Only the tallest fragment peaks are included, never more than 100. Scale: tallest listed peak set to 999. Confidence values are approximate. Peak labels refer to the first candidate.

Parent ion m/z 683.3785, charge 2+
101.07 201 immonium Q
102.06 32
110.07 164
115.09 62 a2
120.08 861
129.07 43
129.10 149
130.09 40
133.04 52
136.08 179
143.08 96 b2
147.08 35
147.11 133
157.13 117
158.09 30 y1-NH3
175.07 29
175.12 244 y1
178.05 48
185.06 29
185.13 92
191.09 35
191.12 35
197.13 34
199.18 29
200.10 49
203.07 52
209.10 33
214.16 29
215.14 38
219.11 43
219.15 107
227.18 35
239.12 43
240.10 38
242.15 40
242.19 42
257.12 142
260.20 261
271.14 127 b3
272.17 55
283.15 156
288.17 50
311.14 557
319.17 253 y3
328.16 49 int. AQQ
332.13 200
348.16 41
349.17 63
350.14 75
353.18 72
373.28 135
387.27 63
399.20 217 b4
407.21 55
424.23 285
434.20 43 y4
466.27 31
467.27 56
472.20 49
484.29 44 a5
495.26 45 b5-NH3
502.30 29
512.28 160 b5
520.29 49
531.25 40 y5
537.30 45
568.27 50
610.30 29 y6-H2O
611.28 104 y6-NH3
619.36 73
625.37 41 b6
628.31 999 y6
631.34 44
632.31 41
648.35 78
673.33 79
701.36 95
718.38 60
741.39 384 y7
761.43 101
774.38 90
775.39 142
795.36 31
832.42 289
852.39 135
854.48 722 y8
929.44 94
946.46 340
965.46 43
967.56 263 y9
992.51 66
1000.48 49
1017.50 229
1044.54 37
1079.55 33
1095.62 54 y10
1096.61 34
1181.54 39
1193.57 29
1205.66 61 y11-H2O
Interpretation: AAQQIILPPDSGR - confident
Modified residues: none; Bond coverage: 10 of 12; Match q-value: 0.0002; Protein match: Tyrocidine synthase 3 (tycC3, A0ABY3YY77); Location: 3185-3197; Taxon: Streptomyces rimosus; Neutral mass: 1364.742 Da

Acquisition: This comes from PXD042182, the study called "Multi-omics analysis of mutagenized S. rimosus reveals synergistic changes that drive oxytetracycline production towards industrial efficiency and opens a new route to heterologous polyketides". Taxon: Streptomyces rimosus subsp. rimosus. Conditions of this sample: material: cells. For digestion, trypsin was used. The measurements were made on Q Exactive HF. Fragment peaks have been charge-reduced to 1+ wherever their charge could be determined.